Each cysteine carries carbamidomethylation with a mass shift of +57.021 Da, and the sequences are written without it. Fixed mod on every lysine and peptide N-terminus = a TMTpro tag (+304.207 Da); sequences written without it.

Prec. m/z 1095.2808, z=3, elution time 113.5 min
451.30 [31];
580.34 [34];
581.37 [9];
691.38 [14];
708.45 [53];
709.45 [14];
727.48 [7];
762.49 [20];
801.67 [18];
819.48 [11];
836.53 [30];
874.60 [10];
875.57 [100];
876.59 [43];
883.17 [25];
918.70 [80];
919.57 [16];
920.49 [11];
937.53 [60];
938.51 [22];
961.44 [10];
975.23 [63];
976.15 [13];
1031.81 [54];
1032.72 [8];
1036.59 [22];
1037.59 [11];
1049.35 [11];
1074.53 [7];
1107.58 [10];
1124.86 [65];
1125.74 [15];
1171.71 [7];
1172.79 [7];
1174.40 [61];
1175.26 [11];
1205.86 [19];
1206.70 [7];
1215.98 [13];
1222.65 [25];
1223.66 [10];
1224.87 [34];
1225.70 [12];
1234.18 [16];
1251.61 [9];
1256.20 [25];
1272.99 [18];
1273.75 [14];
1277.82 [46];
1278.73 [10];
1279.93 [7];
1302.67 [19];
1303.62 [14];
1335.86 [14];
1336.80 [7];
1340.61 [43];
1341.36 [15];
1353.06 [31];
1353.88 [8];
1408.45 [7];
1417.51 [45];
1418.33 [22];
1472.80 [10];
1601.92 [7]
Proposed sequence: SLSGLLPAQTSLEYALLDAVTQQEK (confidence 99%)
From protein: NHL repeat-containing protein 2 (NHLRC2, Q8NBF2)
Location: 10-34
Order not shown by the fragments: S1-L5, P7-Q9, T10-L12
Peaks accounted for: {"y1": 451.30, "y2": 580.34, "y3": 708.45, "y4": 836.53, "y5": 937.53, "y6": 1036.59, "y7": 1107.58, "y8": 1222.65, "y9": 1335.86, "b5": 762.49, "b6": 875.57, "b9": 1171.71, "b12": 1472.80, "b13": 1601.92, "b13^2": 801.67, "b14^2": 883.17, "b15^2": 918.70, "b16^2": 975.23, "b17^2": 1031.81, "b19^2": 1124.86, "b20^2": 1174.40, "b21^2": 1224.87, "b23^2": 1353.06, "b24^2": 1417.51, "y3-17": 691.38, "y4-17": 819.48, "b24-18^2": 1408.45, "y2 iso1": 581.37, "y3 iso1": 709.45, "b6 iso1": 876.59, "y5 iso1": 938.51, "y6 iso1": 1037.59, "y8 iso1": 1223.66, "y9 iso1": 1336.80}

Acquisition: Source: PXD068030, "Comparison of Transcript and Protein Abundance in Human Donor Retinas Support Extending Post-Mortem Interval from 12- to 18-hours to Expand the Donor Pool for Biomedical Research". Sample species: Homo sapiens. Sample details: material: retina (macular punch inferior to fovea); mixed in multiplex: post-mortem interval 12 h and 18 h, 7 donors; fraction: high pH fraction 31% acetonitrile. For digestion, trypsin was used. Acquisition details: instrument Orbitrap Eclipse, fragmentation CID. Expect fragment mass errors of up to 0.5 m/z.